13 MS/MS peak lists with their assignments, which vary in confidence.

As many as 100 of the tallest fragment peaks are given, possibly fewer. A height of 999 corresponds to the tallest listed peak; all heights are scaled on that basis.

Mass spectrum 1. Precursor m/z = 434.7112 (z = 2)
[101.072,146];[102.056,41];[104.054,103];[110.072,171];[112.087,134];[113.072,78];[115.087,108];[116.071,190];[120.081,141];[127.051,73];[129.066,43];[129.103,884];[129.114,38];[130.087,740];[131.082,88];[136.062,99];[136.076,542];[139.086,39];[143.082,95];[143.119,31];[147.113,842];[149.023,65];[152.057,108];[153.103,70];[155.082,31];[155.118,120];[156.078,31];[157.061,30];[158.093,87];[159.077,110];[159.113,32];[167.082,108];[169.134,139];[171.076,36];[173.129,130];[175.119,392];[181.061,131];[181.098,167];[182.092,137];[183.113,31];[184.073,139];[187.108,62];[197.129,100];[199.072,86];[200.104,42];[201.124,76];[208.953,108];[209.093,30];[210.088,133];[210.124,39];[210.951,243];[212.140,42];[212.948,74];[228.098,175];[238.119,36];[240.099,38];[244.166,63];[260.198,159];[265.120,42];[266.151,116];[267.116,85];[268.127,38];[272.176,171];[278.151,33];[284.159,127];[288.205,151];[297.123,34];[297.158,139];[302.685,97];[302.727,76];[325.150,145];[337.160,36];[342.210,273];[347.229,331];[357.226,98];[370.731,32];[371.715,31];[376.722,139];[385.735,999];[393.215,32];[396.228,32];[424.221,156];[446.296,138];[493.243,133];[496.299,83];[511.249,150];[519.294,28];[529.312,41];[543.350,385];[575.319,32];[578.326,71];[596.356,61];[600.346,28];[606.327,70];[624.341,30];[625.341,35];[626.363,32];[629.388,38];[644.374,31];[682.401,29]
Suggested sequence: S(+79.97)GTPVSLK, fair, 65%; SGT(+79.97)PVSLK, speculative, 35%
Neutral mass: 867.408 Da
Fragment matches for the first candidate: 147.113 -> y1+ +K, 260.198 -> y2+ +L, 347.229 -> y3+ +S, 446.296 -> y4+ +V, 543.350 -> y5+ +P, 272.176 -> y5++, 129.103 -> y1-H2O+, 130.087 -> y1-NH3+, 342.210 -> y7-H2O++, 127.051 -> b2-H3PO4+, 228.098 -> b3-H3PO4+, 325.150 -> b4-H3PO4+, 424.221 -> b5-H3PO4+, 511.249 -> b6-H3PO4+, 624.341 -> b7-H3PO4+, 266.151 -> int PVS-H2O, 284.159 -> int PVS

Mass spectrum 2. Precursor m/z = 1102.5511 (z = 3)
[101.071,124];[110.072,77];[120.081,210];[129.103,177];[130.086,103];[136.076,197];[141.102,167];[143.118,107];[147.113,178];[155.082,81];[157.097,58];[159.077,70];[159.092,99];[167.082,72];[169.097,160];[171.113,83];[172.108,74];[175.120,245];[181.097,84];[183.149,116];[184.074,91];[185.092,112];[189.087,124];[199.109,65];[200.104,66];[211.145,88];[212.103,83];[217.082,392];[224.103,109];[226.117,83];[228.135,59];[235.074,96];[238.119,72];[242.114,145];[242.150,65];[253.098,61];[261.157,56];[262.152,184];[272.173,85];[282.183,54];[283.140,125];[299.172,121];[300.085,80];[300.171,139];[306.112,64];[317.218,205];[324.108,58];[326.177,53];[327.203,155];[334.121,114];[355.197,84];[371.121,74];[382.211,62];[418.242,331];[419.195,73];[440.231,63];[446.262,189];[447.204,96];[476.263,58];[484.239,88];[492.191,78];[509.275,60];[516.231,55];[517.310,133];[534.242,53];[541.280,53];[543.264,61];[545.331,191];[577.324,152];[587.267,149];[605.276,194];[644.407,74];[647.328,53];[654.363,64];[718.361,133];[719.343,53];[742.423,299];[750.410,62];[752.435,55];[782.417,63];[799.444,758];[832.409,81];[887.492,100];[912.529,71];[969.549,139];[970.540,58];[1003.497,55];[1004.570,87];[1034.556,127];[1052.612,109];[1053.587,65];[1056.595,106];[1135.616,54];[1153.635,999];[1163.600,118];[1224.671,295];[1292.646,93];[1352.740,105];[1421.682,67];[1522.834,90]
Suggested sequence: IWM(+15.99)SAINPASFAS(+79.97)PTLGLQAPSGIGPGAVGVSR, fair, 75%; IWM(+15.99)SAINPAS(+79.97)FASPTLGLQAPSGIGPGAVGVSR, speculative, 15%; IWM(+15.99)SAINPASFASPT(+79.97)LGLQAPSGIGPGAVGVSR, speculative, 5%
Neutral mass: 3304.631 Da
Fragment matches for the first candidate: 175.120 -> y1+ +R, 262.152 -> y2+ +S, 418.242 -> y4+ +GV, 517.310 -> y5+ +V, 742.423 -> y8+ +PGA, 799.444 -> y9+ +G, 912.529 -> y10+ +I, 969.549 -> y11+ +G, 1153.635 -> y13+ +PS, 577.324 -> y13++, 1224.671 -> y14+ +A, 1352.740 -> y15+ +Q, 1522.834 -> y17+ +GL, 300.171 -> b2+ +IW, 447.204 -> b3+ +M(+15.99), 534.242 -> b4+ +S, 605.276 -> b5+ +A, 718.361 -> b6+ +I, 832.409 -> b7+ +N, 172.108 -> y3-H2O++, 782.417 -> y9-NH3+, 1135.616 -> y13-H2O+, 516.231 -> b4-H2O+, 541.280 -> b5-CH4SO+, 587.267 -> b5-H2O+, 654.363 -> b6-CH4SO+, 272.173 -> a2+, 129.103 -> int VG-CO, 141.102 -> int PA-CO, 143.118 -> int LG-CO, 155.082 -> int GP, 157.097 -> int VG, 159.077 -> int SA, 167.082 -> int PS-H2O, 169.097 -> int PA, 171.113 -> int LG, 181.097 -> int PT-H2O, 185.092 -> int PS, 199.109 -> int PT, 200.104 -> int QA, 212.103 -> int NP, 224.103 -> int PSG-H2O, 226.117 -> int PGA, 228.135 -> int IN, 235.074 -> int M(+15.99)S, 242.114 -> int PSG, 242.150 -> int LQ, 283.140 -> int NPA, 299.172 -> int AIN, 306.112 -> int M(+15.99)SA, 327.203 -> int AVGV, 334.121 -> int WM(+15.99), 355.197 -> int PSGI, 382.211 -> int PGAVG, 419.195 -> int M(+15.99)SAI, 492.191 -> int WM(+15.99)SA, 509.275 -> int PSGIGP, 101.071 -> Imm-Q, 120.081 -> Imm-F, 159.092 -> Imm-W, 970.540 -> y11+ 13C

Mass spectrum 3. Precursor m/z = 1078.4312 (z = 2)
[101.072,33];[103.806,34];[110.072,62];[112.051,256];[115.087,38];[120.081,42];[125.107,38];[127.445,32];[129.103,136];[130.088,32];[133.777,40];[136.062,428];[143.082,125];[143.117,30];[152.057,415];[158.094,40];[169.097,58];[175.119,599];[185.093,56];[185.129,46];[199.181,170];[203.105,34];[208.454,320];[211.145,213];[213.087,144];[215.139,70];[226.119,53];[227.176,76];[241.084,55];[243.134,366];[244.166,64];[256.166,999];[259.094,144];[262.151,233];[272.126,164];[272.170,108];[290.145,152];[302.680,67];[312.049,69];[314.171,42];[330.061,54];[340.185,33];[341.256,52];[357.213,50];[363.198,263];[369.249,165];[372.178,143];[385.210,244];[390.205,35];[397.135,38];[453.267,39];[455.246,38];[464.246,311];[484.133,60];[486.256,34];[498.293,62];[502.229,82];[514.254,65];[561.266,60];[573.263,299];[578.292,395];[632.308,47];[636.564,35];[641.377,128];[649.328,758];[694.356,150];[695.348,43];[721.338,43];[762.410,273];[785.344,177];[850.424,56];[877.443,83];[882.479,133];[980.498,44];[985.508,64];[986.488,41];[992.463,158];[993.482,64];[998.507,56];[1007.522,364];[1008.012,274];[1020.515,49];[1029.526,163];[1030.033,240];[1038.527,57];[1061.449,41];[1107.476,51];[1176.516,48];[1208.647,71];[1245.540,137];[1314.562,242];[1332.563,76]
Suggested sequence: no confident match
Neutral mass: 2154.848 Da

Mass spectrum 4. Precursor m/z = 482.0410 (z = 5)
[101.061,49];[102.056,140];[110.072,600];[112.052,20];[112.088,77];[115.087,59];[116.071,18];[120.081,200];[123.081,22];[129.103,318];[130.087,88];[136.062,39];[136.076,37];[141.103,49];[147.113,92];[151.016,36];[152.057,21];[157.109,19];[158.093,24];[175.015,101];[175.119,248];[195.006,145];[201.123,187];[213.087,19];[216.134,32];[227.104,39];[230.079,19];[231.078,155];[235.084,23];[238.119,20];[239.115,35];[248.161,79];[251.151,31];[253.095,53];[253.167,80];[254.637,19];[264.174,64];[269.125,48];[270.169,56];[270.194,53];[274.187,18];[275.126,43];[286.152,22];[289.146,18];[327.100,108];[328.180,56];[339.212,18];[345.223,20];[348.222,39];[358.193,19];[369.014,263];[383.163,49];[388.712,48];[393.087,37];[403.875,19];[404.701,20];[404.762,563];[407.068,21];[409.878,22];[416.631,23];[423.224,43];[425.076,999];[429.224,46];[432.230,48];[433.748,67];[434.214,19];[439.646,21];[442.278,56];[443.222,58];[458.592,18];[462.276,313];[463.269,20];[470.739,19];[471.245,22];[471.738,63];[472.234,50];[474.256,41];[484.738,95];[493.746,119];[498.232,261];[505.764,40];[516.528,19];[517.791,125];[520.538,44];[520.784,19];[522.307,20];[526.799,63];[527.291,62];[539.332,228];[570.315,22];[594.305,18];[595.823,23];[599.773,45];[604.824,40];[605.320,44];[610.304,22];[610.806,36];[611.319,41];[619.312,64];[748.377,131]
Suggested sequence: unknown
Neutral mass: 2405.169 Da

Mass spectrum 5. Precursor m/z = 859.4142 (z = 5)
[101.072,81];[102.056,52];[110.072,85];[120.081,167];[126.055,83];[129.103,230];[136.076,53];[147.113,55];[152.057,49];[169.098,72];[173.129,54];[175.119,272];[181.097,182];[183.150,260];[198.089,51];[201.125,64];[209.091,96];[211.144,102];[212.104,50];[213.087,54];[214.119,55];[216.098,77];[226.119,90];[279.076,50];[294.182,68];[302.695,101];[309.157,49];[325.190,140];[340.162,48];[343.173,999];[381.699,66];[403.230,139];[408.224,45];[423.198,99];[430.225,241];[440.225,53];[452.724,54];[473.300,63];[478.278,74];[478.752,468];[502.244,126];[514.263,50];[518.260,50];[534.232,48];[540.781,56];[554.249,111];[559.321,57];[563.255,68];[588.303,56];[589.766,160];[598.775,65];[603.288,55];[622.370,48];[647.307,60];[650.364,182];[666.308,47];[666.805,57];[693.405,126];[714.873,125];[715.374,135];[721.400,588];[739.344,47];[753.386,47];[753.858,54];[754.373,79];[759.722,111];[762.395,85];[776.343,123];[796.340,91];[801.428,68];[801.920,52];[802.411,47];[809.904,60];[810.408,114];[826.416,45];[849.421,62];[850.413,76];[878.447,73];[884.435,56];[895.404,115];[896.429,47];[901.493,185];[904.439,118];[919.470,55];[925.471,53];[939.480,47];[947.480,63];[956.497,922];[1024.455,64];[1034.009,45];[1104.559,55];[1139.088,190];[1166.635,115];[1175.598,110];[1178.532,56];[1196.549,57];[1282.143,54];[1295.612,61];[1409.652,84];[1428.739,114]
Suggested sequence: no confident match
Neutral mass: 4292.035 Da

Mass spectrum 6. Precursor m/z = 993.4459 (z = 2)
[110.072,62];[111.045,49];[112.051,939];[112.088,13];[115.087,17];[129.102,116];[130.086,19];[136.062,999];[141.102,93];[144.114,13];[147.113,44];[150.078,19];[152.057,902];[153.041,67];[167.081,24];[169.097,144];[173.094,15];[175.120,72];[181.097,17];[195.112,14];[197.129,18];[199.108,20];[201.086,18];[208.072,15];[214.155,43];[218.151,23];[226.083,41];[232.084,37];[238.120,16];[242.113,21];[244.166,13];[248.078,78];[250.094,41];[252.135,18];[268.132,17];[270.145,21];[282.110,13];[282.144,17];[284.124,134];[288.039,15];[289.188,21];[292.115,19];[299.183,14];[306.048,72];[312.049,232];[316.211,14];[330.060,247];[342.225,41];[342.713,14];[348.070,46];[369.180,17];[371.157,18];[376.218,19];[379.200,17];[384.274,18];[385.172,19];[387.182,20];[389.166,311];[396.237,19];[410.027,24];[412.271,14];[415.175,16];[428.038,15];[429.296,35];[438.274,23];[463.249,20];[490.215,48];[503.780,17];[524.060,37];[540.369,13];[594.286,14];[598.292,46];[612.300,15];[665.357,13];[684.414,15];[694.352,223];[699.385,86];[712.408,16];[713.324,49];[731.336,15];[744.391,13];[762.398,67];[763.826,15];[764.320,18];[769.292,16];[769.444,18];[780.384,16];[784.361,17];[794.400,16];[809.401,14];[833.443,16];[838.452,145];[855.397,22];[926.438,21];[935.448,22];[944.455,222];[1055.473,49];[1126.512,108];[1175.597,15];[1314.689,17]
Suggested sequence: no peptide assigned
Neutral mass: 1984.877 Da

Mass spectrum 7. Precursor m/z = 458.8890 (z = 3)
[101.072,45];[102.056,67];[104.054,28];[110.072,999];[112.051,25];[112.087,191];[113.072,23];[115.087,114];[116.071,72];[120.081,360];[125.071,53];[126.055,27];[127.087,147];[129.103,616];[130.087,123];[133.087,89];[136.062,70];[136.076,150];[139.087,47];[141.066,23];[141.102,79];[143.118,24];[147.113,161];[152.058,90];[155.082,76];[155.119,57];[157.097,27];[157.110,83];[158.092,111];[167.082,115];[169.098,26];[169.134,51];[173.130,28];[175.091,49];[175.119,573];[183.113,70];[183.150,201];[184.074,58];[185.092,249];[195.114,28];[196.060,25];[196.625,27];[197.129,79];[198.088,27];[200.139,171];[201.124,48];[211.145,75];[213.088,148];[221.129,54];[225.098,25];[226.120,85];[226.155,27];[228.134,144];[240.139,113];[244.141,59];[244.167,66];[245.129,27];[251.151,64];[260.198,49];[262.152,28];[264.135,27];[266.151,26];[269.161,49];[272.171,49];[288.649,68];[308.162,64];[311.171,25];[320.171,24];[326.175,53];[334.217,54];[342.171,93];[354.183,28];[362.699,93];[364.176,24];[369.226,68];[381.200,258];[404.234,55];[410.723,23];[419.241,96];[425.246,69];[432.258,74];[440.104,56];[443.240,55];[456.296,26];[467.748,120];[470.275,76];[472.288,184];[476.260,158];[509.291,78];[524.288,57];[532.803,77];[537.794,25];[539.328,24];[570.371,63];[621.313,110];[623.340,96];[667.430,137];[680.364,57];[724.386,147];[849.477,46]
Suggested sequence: DPLNLTNKHS(+79.97)R, good, 95%
Neutral mass: 1373.645 Da; Residues whose order the peaks leave open: D1-P2, N4-S10
Fragment matches: 175.119 -> y1+ +R, 213.088 -> b2+ +DP, 326.175 -> b3+ +L, 157.110 -> y1-H2O+, 158.092 -> y1-NH3+, 244.141 -> y2-H3PO4+, 381.200 -> y3-H3PO4+, 509.291 -> y4-H3PO4+, 623.340 -> y5-H3PO4+, 724.386 -> y6-H3PO4+, 362.699 -> y6-H3PO4++, 419.241 -> y7-H3PO4++, 476.260 -> y8-H3PO4++, 532.803 -> y9-H3PO4++, 621.313 -> y10-H2O++, 308.162 -> b3-H2O+, 185.092 -> a2+, 110.072 -> Imm-H, 112.087 -> Imm-R-NH3

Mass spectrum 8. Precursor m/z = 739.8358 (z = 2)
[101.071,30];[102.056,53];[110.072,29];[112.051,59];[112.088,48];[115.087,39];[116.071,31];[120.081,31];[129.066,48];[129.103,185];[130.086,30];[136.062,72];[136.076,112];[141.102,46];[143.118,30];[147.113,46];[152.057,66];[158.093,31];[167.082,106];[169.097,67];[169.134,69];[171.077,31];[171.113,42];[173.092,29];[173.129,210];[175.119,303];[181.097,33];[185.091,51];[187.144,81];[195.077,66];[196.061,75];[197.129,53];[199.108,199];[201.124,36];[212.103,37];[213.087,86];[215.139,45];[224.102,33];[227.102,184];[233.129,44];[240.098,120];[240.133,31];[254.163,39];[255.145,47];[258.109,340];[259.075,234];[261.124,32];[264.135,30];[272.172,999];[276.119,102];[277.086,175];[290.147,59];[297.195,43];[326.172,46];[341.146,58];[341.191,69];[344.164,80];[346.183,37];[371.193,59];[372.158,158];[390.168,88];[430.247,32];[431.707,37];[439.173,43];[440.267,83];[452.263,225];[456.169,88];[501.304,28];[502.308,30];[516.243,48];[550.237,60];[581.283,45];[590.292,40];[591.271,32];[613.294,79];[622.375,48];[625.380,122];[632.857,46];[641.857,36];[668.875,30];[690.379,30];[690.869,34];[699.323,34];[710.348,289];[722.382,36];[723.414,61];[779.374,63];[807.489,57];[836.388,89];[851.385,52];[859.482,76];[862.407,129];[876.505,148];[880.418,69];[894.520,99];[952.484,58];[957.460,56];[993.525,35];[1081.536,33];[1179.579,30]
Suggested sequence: SSTLS(+79.97)SLGKVS(+79.97)PR, tentative, 50%; SSTLSS(+79.97)LGKVS(+79.97)PR, tentative, 40%
Neutral mass: 1477.657 Da
Fragment matches for the first candidate: 175.119 -> y1+ +R, 272.172 -> y2+ +P, 439.173 -> y3+ +S(+79.97), 276.119 -> b3+ +SST, 158.093 -> y1-NH3+, 254.163 -> y2-H2O+, 255.145 -> y2-NH3+, 341.191 -> y3-H3PO4+, 440.267 -> y4-H3PO4+, 625.380 -> y6-H3PO4+, 258.109 -> b3-H2O+, 371.193 -> b4-H2O+, 690.869 -> precursor-H3PO4++, 112.088 -> Imm-R-NH3

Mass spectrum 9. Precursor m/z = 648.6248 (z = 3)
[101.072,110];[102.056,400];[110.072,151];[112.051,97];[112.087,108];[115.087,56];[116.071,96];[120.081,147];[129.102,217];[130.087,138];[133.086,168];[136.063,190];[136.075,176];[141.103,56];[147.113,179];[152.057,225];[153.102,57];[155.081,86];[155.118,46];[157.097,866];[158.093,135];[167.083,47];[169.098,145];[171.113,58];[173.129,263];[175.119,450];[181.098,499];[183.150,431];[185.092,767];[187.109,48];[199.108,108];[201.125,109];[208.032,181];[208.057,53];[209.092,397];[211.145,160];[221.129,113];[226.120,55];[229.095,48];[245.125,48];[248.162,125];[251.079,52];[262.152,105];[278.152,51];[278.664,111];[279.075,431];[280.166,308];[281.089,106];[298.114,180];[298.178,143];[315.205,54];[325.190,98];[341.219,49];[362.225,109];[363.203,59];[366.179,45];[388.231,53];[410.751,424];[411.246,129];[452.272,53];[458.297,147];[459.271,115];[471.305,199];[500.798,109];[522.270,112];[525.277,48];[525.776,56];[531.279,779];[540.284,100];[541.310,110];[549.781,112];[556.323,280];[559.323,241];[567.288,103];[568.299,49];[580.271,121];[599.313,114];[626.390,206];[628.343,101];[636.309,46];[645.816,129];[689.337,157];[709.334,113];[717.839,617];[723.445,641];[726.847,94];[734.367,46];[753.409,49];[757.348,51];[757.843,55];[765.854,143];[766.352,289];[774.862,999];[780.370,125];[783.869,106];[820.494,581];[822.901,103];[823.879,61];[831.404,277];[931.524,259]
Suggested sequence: SPINGSGGDGGYRS(+79.97)PSLSR, good, 85%; SPINGSGGDGGYRSPS(+79.97)LSR, speculative, 10%
Neutral mass: 1942.853 Da; Residues whose order the peaks leave open: S1-P2, N4-D9, G10-S14, P15-L17
Fragment matches for the first candidate: 175.119 -> y1+ +R, 262.152 -> y2+ +S, 559.323 -> y5+ +PSL, 280.166 -> y5++, 580.271 -> y10++, 185.092 -> b2+ +SP, 298.178 -> b3+ +I, 158.093 -> y1-NH3+, 245.125 -> y2-NH3+, 541.310 -> y5-H2O+, 628.343 -> y6-H3PO4+, 531.279 -> y10-H3PO4++, 645.816 -> y13-H3PO4++, 689.337 -> y14-H3PO4++, 717.839 -> y15-H3PO4++, 757.843 -> y15-H2O++, 774.862 -> y16-H3PO4++, 831.404 -> y17-H3PO4++, 167.083 -> b2-H2O+, 157.097 -> a2+, 325.190 -> int PIN, 112.087 -> Imm-R-NH3, 136.075 -> Imm-Y

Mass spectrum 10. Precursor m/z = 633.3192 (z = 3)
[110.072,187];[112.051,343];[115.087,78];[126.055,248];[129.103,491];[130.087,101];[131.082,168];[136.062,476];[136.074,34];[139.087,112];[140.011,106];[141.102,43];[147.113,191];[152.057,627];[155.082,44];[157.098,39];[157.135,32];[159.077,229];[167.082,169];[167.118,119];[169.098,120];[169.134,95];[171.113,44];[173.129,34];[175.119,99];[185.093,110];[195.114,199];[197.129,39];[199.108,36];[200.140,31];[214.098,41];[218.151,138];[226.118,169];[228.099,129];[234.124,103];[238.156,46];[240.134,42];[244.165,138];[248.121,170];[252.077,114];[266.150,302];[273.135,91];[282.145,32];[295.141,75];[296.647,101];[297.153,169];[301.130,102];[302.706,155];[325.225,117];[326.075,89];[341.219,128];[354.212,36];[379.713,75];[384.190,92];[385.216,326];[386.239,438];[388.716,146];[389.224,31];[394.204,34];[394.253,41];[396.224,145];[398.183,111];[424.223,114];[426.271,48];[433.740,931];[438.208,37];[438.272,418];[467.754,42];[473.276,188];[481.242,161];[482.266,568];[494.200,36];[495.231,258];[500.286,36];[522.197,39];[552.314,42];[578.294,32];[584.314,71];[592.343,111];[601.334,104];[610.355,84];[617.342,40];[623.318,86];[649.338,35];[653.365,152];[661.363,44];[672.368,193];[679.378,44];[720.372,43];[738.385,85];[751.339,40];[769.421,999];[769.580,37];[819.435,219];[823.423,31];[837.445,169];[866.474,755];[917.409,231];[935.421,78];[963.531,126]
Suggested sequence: SAS(+79.97)PVKTPSPPPAQSPAAK, good, 90%; S(+79.97)ASPVKTPSPPPAQSPAAK, speculative, 5%
Neutral mass: 1896.936 Da; Residues whose order the peaks leave open: S1-A2, P4-V5, K6-T7, P8-S9, P16-A17
Fragment matches for the first candidate: 147.113 -> y1+ +K, 218.151 -> y2+ +A, 386.239 -> y4+ +PA, 473.276 -> y5+ +S, 601.334 -> y6+ +Q, 672.368 -> y7+ +A, 769.421 -> y8+ +P, 385.216 -> y8++, 866.474 -> y9+ +P, 433.740 -> y9++, 963.531 -> y10+ +P, 482.266 -> y10++, 159.077 -> b2+ +SA, 326.075 -> b3+ +S(+79.97), 522.197 -> b5+ +PV, 751.339 -> b7+ +KT, 935.421 -> b9+ +PS, 129.103 -> y1-H2O+, 130.087 -> y1-NH3+, 200.140 -> y2-H2O+, 228.099 -> b3-H3PO4+, 424.223 -> b5-H3PO4+, 552.314 -> b6-H3PO4+, 653.365 -> b7-H3PO4+, 837.445 -> b9-H3PO4+, 917.409 -> b9-H2O+, 467.754 -> b10-H3PO4++, 131.082 -> a2+, 494.200 -> a5+, 141.102 -> int PA-CO, 157.098 -> int PS-CO, 167.082 -> int PS-H2O, 167.118 -> int PP-CO, 169.098 -> int PA, 169.134 -> int PV-CO, 171.113 -> int TP-CO, 185.093 -> int PS, 195.114 -> int PP, 197.129 -> int PV, 199.108 -> int TP, 240.134 -> int PAA, 266.150 -> int PPA, 282.145 -> int PSP, 297.153 -> int PAQ, 325.225 -> int PVK, 384.190 -> int PAQS, 394.204 -> int PPAQ, 426.271 -> int PVKT, 481.242 -> int PPAQS, 578.294 -> int PPPAQS, 610.355 -> int PVKTPS

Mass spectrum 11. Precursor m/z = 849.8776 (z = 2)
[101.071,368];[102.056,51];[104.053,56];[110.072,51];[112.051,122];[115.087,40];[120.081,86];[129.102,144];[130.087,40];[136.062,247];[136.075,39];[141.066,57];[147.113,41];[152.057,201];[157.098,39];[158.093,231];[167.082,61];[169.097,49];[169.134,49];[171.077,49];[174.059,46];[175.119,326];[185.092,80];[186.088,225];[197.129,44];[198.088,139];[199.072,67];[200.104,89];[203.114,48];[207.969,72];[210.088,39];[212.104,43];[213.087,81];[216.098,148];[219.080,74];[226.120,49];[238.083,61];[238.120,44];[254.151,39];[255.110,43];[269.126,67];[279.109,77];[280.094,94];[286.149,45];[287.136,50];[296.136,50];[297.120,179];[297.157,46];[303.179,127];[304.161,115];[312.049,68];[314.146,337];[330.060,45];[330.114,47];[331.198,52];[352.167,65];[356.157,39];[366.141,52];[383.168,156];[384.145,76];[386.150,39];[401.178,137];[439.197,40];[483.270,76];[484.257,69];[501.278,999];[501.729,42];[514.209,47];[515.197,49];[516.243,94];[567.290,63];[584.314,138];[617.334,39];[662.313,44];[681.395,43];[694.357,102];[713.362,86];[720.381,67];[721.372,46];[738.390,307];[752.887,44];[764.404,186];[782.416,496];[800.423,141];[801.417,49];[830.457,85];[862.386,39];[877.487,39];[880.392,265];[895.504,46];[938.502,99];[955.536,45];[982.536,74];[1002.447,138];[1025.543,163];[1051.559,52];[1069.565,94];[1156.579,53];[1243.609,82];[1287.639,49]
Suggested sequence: NAQSMSSLPTT(+79.97)PTQR, good, 95%
Neutral mass: 1697.741 Da; Residues whose order the peaks leave open: N1-A2, M5-L8, P9-T11, P12-T13
Fragment matches: 175.119 -> y1+ +R, 303.179 -> y2+ +Q, 501.278 -> y4+ +PT, 880.392 -> y7+ +PTT(+79.97), 186.088 -> b2+ +NA, 314.146 -> b3+ +Q, 401.178 -> b4+ +S, 483.270 -> y4-H2O+, 484.257 -> y4-NH3+, 584.314 -> y5-H3PO4+, 782.416 -> y7-H3PO4+, 862.386 -> y7-H2O+, 895.504 -> y8-H3PO4+, 982.536 -> y9-H3PO4+, 1069.565 -> y10-H3PO4+, 1287.639 -> y12-H3PO4+, 296.136 -> b3-H2O+, 297.120 -> b3-NH3+, 383.168 -> b4-H2O+, 514.209 -> b5-H2O+, 515.197 -> b5-NH3+, 158.093 -> a2+, 286.149 -> a3+, 198.088 -> int QS-H2O, 200.104 -> int AQ, 216.098 -> int QS, 219.080 -> int SM, 269.126 -> int AQS-H2O, 287.136 -> int AQS, 101.071 -> Imm-Q, 104.053 -> Imm-M

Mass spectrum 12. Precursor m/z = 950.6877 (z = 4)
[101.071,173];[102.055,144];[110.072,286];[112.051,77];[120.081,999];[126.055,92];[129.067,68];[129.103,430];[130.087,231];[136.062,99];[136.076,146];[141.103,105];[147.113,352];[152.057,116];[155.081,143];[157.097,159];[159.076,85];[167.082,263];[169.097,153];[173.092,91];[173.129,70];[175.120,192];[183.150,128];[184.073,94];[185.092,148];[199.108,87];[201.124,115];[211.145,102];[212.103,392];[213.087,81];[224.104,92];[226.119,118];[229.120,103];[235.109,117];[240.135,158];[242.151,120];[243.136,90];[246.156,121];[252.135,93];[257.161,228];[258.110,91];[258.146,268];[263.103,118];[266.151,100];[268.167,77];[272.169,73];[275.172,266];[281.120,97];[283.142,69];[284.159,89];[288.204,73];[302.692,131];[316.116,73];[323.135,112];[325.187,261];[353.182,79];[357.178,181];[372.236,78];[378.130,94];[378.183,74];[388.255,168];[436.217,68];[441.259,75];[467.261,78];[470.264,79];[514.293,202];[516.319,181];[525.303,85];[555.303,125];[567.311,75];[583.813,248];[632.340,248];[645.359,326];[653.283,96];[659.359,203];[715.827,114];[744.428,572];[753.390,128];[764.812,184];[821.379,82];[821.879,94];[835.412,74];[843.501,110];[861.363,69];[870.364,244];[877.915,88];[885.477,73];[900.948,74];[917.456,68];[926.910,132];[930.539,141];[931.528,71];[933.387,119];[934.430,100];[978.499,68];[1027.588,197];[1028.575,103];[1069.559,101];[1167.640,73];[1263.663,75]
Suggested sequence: no reliable match
Neutral mass: 3798.722 Da

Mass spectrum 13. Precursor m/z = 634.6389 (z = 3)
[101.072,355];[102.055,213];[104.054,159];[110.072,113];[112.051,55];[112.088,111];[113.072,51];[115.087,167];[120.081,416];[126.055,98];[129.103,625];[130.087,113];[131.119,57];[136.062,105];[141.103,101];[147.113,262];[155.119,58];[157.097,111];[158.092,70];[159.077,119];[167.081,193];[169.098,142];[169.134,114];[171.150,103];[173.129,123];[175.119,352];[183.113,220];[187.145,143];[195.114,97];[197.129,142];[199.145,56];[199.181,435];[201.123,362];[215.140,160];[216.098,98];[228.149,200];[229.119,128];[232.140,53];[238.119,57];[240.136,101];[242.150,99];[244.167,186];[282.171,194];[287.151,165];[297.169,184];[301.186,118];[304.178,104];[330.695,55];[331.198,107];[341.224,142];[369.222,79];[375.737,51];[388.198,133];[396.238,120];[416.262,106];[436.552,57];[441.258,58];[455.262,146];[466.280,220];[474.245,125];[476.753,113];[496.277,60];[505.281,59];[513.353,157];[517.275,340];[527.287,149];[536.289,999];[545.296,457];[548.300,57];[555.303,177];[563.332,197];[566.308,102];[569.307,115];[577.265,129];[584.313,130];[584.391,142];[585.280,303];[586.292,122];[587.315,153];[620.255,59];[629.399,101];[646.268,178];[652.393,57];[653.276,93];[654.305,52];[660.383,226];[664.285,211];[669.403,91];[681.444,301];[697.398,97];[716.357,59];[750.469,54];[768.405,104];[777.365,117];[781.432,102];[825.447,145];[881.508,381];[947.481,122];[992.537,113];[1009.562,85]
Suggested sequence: RAS(+79.97)VTSIQMS(+79.97)PALRPK, good, 85%; RASVT(+79.97)SIQMS(+79.97)PALRPK, speculative, 10%; RASVTS(+79.97)IQMS(+79.97)PALRPK, speculative, 5%
Neutral mass: 1900.895 Da; Residues whose order the peaks leave open: R1-A2, S3-S10, L13-R14
Fragment matches for the first candidate: 147.113 -> y1+ +K, 244.167 -> y2+ +P, 513.353 -> y4+ +LR, 584.391 -> y5+ +A, 681.444 -> y6+ +P, 341.224 -> y6++, 228.149 -> b2+ +RA, 129.103 -> y1-H2O+, 130.087 -> y1-NH3+, 750.469 -> y7-H3PO4+, 375.737 -> y7-H3PO4++, 881.508 -> y8-H3PO4+, 441.258 -> y8-H3PO4++, 1009.562 -> y9-H3PO4+, 505.281 -> y9-H3PO4++, 297.169 -> b3-H3PO4+, 396.238 -> b4-H3PO4+, 584.313 -> b6-H3PO4+, 664.285 -> b6-H2O+, 697.398 -> b7-H3PO4+, 777.365 -> b7-H2O+, 101.072 -> Imm-Q, 104.054 -> Imm-M, 112.088 -> Imm-R-NH3

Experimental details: The sample material stems from Neurospora crassa. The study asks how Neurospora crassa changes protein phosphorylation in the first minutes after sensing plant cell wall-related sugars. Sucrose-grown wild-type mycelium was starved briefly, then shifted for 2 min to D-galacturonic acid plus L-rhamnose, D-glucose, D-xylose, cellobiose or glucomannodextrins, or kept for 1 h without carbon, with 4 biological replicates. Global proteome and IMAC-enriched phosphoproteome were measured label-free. Which instrument? Q Exactive.